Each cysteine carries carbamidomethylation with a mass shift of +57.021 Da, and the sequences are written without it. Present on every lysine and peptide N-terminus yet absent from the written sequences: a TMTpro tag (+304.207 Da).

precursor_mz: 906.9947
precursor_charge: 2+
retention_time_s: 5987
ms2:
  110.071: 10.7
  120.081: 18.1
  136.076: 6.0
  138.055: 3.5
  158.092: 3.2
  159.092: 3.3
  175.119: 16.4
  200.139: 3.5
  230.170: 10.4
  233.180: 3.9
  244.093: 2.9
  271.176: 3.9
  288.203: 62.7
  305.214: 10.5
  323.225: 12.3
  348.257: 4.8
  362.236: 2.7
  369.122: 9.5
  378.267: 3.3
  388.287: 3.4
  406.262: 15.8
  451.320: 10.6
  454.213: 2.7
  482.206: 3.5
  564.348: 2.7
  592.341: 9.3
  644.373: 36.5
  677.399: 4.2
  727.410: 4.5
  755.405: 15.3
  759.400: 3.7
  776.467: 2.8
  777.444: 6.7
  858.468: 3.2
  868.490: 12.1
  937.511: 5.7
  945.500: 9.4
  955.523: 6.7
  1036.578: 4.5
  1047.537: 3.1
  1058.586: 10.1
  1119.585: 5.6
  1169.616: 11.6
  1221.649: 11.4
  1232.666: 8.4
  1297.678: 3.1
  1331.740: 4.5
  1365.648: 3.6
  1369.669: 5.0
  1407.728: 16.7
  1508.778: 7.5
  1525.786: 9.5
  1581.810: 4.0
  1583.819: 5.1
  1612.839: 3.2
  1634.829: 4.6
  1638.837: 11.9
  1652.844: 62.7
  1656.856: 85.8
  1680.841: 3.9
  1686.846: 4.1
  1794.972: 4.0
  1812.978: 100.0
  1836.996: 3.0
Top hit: TWYLSVDQLDLR (prob. 99%)
Modifications: only the fixed ones | Formula: C77[13C]7H130N18[15N]2O24 | Calculated mass: 1811.9742 Da | Cleavages seen: 10 of 11 | Source protein: Claudin-12 (Cldn12, D4A8Y0) | Residues: 73-84 | Order taken from the database: L9-D10
Interpreted peaks: 175.119 y1 | 288.203 y2 | 644.373 y5 | 759.400 y6 | 858.468 y7 | 945.500 y8 | 1058.586 y9 | 1221.649 y10 | 1407.728 y11 | 406.262 b1 | 592.341 b2 | 755.405 b3 | 868.490 b4 | 955.523 b5 | 1169.616 b7 | 1297.678 b8 | 1525.786 b10 | 158.092 y1-17 | 271.176 y2-17 | 937.511 b5-18 | 1036.578 b6-18 | 378.267 a1 | 564.348 a2 | 727.410 a3 | 1812.978 precursor | 136.076 Imm-Y | 159.092 Imm-W | 305.214 cleaved tag

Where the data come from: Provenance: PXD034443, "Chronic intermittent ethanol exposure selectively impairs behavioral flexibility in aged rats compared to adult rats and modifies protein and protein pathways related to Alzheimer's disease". The sample material stems from Rattus norvegicus. The sample: material: hippocampus; time: young adult (8 weeks old at start); tmt mix: ethanol gavage and water gavage rats; fraction: 8. Digestion: trypsin. Mass spectrometer used: Q Exactive HF.